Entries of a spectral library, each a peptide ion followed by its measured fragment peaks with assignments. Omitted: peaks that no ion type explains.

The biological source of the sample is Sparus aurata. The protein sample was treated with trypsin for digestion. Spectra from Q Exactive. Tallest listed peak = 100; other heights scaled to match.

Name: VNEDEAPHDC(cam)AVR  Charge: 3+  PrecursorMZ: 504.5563
110.071=18.7 "immonium H" / 175.118=66.6 "y(1)" / 197.091=18.2 "b(2)-NH3" / 214.117=21.7 "b(2)" / 316.112=16.6 "internal DEA" / 379.172=33.7 "y(6)(2+)" / 427.698=100.0 "y(7)(2+)" / 463.215=20.2 "y(8)(2+)" / 518.732=33.7 "y(9)-H2O(2+)" / 620.278=37.8 "y(5)"
757.337=22.9 "y(6)" / 854.388=99.8 "y(7)" / 925.420=15.5 "y(8)"
Assignment confidence: 99%

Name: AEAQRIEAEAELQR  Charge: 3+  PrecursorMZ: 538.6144
173.091=61.5 "a(2)" / 175.118=21.9 "y(1)" / 200.102=6.2 "internal AQ" / 201.086=39.6 "b(2)" / 214.154=8.1 "internal LQ-CO" / 242.149=5.6 "internal LQ" / 286.149=5.3 "y(2)-NH3" / 303.176=7.1 "y(2)" / 416.259=18.8 "y(3)" / 545.302=16.8 "y(4)"
598.328=10.3 "y(5)-H2O" / 607.825=6.2 "y(10)(2+)" / 616.338=28.4 "y(5)" / 669.365=6.0 "b(6)" / 671.854=14.7 "y(11)(2+)" / 698.366=7.8 "y(12)-H2O(2+)" / 707.372=100.0 "y(12)(2+)" / 727.368=5.4 "y(6)-H2O" / 745.380=10.9 "y(6)" / 762.888=7.1 "y(13)-H2O(2+)"
763.390=7.4 "y(13)-H2O(2+) M+1" / 771.893=14.7 "y(13)(2+)" / 798.404=15.1 "b(7)" / 816.417=16.3 "y(7)" / 869.443=6.8 "b(8)" / 998.486=9.7 "b(9)"
Assignment confidence: 99%

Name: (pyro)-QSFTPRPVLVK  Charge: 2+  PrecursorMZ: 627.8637
101.071=21.3 "immonium Q" / 120.080=59.9 "immonium F" / 129.102=71.0 "y(1)-H2O" / 130.086=56.5 "y(1)-NH3" / 147.112=100.0 "y(1)" / 246.180=30.3 "y(2)" / 404.771=7.2 "y(7)(2+)" / 447.185=13.8 "b(4)" / 563.363=6.9 "internal PRPVL" / 700.336=8.9 "b(6)"
808.535=21.7 "y(7)" / 868.462=11.6 "a(8)" / 896.457=34.5 "b(8)" / 981.546=25.0 "a(9)" / 1009.541=68.3 "b(9)" / 1080.617=30.2 "a(10)" / 1108.609=28.0 "b(10)"
Assignment confidence: 99%

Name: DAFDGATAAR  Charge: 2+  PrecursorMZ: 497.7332
74.061=7.6 "immonium T" / 88.040=4.7 "a(1)" / 112.087=2.4 "immonium R-NH3" / 120.081=100.0 "immonium F" / 158.092=2.6 "y(1)-NH3" / 159.076=39.2 "a(2)" / 175.118=14.3 "y(1)" / 187.071=20.8 "b(2)" / 230.113=2.5 "internal GAT" / 235.107=6.7 "internal FD-CO"
246.156=3.0 "y(2)" / 263.102=10.4 "internal FD" / 317.192=4.8 "y(3)" / 320.123=2.9 "internal FDG" / 334.139=2.7 "b(3)" / 418.240=13.3 "y(4)" / 489.277=10.6 "y(5)" / 546.298=40.2 "y(6)" / 643.313=3.2 "y(7)-H2O" / 661.324=34.0 "y(7)"
808.392=8.9 "y(8)"
Assignment confidence: 99%

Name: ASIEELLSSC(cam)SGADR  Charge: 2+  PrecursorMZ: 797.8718
133.042=6.4 "immonium C(cam)" / 158.092=5.8 "y(1)-NH3" / 159.075=5.4 "b(2)" / 173.128=10.2 "internal SI-CO" / 175.118=29.6 "y(1)" / 183.112=7.6 "internal SI-H2O" / 199.180=10.0 "internal LL-CO" / 201.123=21.7 "internal SI" / 215.138=10.5 "internal IE-CO" / 227.174=8.1 "internal LL"
243.133=14.0 "internal IE" / 244.164=6.6 "a(3)" / 254.149=29.9 "b(3)-H2O" / 259.091=12.1 "internal EE" / 272.159=7.2 "b(3)" / 372.174=17.6 "internal IEE" / 383.192=5.4 "b(4)-H2O" / 401.201=6.6 "b(4)" / 418.203=6.0 "y(4)" / 505.232=7.3 "y(5)"
512.232=8.4 "b(5)-H2O" / 530.244=10.2 "b(5)" / 625.316=9.0 "b(6)-H2O" / 665.266=10.0 "y(6)" / 752.295=33.3 "y(7)" / 839.327=100.0 "y(8)" / 952.409=57.8 "y(9)" / 1065.493=35.5 "y(10)" / 1194.534=17.0 "y(11)" / 1323.578=13.9 "y(12)"
Assignment confidence: 99%